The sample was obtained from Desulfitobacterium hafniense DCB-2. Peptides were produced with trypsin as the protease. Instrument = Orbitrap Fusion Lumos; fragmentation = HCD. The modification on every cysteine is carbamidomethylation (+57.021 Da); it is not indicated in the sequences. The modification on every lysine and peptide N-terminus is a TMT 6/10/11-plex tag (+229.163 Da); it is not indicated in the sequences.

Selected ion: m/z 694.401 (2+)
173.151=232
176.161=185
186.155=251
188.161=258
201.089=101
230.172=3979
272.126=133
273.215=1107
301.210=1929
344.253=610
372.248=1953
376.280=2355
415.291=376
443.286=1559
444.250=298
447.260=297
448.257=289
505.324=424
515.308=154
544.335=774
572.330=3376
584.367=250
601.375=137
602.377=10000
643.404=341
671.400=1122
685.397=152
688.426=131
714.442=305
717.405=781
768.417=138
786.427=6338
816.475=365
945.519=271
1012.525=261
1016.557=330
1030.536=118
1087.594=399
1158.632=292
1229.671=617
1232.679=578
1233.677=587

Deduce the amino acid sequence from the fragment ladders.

The precursor sits at m/z 694.401 with charge 2+, so the neutral mass is 1386.787 Da.

y ions, from the C-terminus, starting at water plus a proton (19.018):
y1 376.280: +357.262 = K(+229.16)
y2 505.324: +129.044 = E
y3 602.377: +97.053 = P
y4 717.405: +115.028 = D
y5 816.475: +99.070 = V
y6 945.519: +129.044 = E
y7 1016.557: +71.038 = A
y8 1087.594: +71.037 = A
Interval from the last y ion to the full peptide (MH+): 300.20 = A with the terminal +229.16

b series read N-terminus first; origin at a proton (1.007):
b1 301.210: +300.203 = A with the terminal +229.16
b2 372.248: +71.038 = A
b3 443.286: +71.038 = A
b4 572.330: +129.044 = E
b5 671.400: +99.070 = V
b6 786.427: +115.027 = D
b8 1012.525: +226.098 = tentatively E + P, order unknown
Last b -> MH+ - H2O (whole peptide): 357.26 = K(+229.16)

Peptide match AAAEVDPEK; calc. mass 1386.776 Da.

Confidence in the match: 0.99
Peak annotations: 376.280 -> y1; 505.324 -> y2; 602.377 -> y3; 717.405 -> y4; 816.475 -> y5; 945.519 -> y6; 1016.557 -> y7; 1087.594 -> y8; 301.210 -> b1; 372.248 -> b2; 443.286 -> b3; 572.330 -> b4; 671.400 -> b5; 786.427 -> b6; 1012.525 -> b8; 584.367 -> y3-H2O; 768.417 -> b6-H2O; 273.215 -> a1; 344.253 -> a2; 415.291 -> a3; 544.335 -> a4; 643.404 -> a5; 685.397 -> p-H2O^2+; 201.089 -> int AE; 272.126 -> int AAE; 230.172 -> whole tag